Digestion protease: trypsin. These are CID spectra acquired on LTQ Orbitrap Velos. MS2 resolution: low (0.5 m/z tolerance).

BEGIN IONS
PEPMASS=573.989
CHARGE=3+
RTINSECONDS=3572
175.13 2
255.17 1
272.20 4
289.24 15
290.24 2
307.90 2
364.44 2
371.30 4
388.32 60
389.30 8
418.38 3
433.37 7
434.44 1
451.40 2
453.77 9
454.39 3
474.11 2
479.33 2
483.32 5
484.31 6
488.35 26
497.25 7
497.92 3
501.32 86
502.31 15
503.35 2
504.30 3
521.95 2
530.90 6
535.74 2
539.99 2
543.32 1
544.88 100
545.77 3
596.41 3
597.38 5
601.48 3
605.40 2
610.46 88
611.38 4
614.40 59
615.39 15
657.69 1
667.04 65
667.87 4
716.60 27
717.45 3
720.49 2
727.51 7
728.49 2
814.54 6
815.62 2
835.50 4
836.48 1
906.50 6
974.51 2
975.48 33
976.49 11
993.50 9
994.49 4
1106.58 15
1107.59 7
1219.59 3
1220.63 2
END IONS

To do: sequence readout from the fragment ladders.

Precursor m/z 573.989, charge 3+, neutral mass 1718.945 Da.

Beginning at water plus a proton (19.018), read the y ions from the C-terminus:
y1 175.13: +156.11 = R
y2 289.24: +114.11 = N
y3 388.32: +99.08 = V
y4 501.32: +113.00 = L/I
y5 614.40: +113.08 = L/I
y6 727.51: +113.11 = L/I
y7 814.54: +87.03 = S
Delta (MH+ - last y): 905.41 = a stretch that the mass alone does not identify

Series: b; read from: N-terminus; start: a proton (1.007):
b1 433.37: +432.36 = Q with the terminal +304.21
b2 504.30: +70.93 = A
b3 605.40: +101.10 = T
b5 835.50: +230.10 = perhaps D + D, or E + T, or M + V (order unknown)
b6 906.50: +71.00 = A
b7 993.50: +87.00 = S
b8 1106.58: +113.08 = L/I
b9 1219.59: +113.01 = L/I

Combined: (itraq8)-QAT[230.10]ASLLLVNR. These steps give only the mass of each gap. Any L could be I.

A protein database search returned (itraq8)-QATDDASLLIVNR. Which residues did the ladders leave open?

Gap 230.10 -> DD (230.054)
Its calculated mass is 1718.947 Da, and the precursor gives 1718.945.

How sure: confident
Fragment assignments: 175.13 [y1], 289.24 [y2], 388.32 [y3], 501.32 [y4], 614.40 [y5], 727.51 [y6], 364.44 [y6++], 814.54 [y7], 433.37 [b1], 504.30 [b2], 605.40 [b3], 835.50 [b5], 906.50 [b6], 453.77 [b6++], 993.50 [b7], 497.25 [b7++], 1106.58 [b8], 1219.59 [b9], 610.46 [b9++], 667.04 [b10++], 716.60 [b11++], 272.20 [y2-NH3], 371.30 [y3-NH3], 483.32 [y4-H2O], 484.31 [y4-NH3], 596.41 [y5-H2O], 597.38 [y5-NH3], 975.48 [b7-H2O], 488.35 [b7-H2O++], 544.88 [b8-H2O++], 601.48 [b9-H2O++], 389.30 [y3 13C], 434.44 [b1 13C], 502.31 [y4 13C], 615.39 [y5 13C], 728.49 [y6 13C], 815.62 [y7 13C], 836.48 [b5 13C], 976.49 [b7-H2O 13C], 994.49 [b7 13C], 1107.59 [b8 13C], 1220.63 [b9 13C]